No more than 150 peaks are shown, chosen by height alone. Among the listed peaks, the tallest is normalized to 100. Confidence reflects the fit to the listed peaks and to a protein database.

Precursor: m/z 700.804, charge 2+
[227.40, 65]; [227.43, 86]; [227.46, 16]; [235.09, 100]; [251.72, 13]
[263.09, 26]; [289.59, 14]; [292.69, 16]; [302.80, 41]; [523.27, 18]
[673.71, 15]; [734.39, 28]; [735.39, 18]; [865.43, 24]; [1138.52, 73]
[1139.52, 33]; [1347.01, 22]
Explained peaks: y6 = 734.39, y7 +M = 865.43, y10 +SDA = 1138.52, b2 +C[+45.9877]I = 263.09, a2 = 235.09, y6 M+1 = 735.39, y10 M+1 = 1139.52
Leading candidate: C[+45.9877]ISDAMSWLNSK
Assignment confidence: very likely, 90%
Not ruled out: none close
PTMs: methylthio (MMTS) blocking on C1
Molecular formula: C58H93N15O19S3
Theoretical neutral mass: 1399.5934 Da
Intensity explained: 50%
Bond coverage: 3 of 11
Order not fixed by the main ion series: C1-I2, S3-A5, S7-K12

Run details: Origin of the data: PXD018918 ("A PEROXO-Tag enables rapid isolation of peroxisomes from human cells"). Organism: Homo sapiens. Sample conditions: strain: HEK293T; material: whole-cell lysate; extract: none (whole-cell digest); pool: Control-PEROXO and HA-PEROXO cells combined, high pH fractionated. Proteins were subjected to digestion with trypsin. Instrument = Q Exactive HF-X.